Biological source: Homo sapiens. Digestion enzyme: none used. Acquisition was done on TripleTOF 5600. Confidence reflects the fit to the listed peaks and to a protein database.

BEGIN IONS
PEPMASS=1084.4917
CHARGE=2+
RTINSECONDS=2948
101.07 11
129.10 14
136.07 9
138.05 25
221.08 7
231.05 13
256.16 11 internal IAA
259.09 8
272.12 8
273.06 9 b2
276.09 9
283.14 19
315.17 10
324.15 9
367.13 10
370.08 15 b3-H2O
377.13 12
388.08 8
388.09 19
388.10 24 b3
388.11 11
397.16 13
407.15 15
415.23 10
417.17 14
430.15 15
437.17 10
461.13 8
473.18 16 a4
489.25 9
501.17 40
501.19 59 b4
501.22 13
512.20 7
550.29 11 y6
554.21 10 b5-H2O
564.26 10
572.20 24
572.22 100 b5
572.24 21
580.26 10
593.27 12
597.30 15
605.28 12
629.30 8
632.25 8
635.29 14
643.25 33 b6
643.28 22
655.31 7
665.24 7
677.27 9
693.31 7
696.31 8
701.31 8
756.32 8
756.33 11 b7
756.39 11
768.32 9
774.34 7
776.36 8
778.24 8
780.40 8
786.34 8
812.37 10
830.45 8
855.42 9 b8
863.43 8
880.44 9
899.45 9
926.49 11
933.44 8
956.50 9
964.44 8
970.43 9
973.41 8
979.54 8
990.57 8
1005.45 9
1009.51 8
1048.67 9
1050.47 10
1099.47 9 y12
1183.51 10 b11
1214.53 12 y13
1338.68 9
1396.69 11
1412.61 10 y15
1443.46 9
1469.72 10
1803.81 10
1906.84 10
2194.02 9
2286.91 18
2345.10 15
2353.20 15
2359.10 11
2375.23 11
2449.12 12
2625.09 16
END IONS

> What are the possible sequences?
* (ac)-DDDIAALVVDNGSGMCKAGFAG, 99%